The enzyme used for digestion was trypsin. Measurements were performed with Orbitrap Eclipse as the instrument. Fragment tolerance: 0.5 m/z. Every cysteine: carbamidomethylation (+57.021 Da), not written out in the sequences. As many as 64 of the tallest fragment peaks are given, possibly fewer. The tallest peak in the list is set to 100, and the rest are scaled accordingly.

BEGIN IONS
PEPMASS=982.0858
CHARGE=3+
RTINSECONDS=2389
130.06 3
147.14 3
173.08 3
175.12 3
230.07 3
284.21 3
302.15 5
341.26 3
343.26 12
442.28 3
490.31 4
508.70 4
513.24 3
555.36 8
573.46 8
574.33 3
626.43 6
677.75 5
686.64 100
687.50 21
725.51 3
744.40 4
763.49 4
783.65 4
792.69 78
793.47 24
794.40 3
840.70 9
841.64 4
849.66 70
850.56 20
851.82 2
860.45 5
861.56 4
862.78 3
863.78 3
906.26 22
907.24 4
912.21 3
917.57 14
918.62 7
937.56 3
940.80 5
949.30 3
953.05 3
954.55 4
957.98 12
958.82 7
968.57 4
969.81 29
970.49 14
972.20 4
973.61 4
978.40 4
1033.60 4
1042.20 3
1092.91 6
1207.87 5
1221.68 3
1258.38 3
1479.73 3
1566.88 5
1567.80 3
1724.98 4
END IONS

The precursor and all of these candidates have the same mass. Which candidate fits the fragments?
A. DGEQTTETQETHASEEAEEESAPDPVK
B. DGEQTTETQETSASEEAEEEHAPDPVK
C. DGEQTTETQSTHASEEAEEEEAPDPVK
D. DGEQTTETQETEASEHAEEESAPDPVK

Option: B; peptide: DGEQTTETQETSASEEAEEEHAPDPVK. Matched b and y fragment ions: 15 for A, 19 for B, 14 for C and 14 for D.

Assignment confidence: high
Annotation: 130.06 is y1-NH3 | 147.14 is y1 | 173.08 is b2 | 284.21 is b3-H2O | 302.15 is b3 | 343.26 is y3 | 513.24 is b5-H2O | 555.36 is y5 | 626.43 is y6 | 744.40 is b7-NH3 | 763.49 is y7 | 969.81 is y18-NH3^2 | 1042.20 is y19^2 | 1207.87 is y22^2 | 1221.68 is y11 | 1258.38 is y23^2 | 1479.73 is y13 | 1566.88 is y14 | 1567.80 is y14 M+1